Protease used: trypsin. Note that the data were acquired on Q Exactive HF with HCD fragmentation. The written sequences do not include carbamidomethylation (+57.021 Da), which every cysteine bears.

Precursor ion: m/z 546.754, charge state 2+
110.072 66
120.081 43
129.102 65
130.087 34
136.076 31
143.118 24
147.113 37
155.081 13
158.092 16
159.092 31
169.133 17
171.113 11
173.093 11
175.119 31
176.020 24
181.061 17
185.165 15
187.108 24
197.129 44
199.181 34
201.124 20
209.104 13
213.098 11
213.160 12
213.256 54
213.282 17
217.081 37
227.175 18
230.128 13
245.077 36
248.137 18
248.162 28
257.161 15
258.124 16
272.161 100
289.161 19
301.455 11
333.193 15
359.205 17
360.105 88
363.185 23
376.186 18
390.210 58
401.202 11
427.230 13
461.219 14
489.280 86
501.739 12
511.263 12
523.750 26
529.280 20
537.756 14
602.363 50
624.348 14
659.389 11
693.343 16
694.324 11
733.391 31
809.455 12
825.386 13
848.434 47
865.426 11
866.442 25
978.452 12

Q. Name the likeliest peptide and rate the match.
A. DEDMLVTGGR 99%

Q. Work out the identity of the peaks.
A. 158.092 -> y1-NH3; 175.119 -> y1; 217.081 -> a2; 245.077 -> b2; 289.161 -> y3; 360.105 -> b3; 390.210 -> y4; 489.280 -> y5; 602.363 -> y6; 848.434 -> y8

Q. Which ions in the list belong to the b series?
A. b2 and b3.

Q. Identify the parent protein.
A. Xanthine dehydrogenase/oxidase (xdh, E7F022), residues 852 to 861.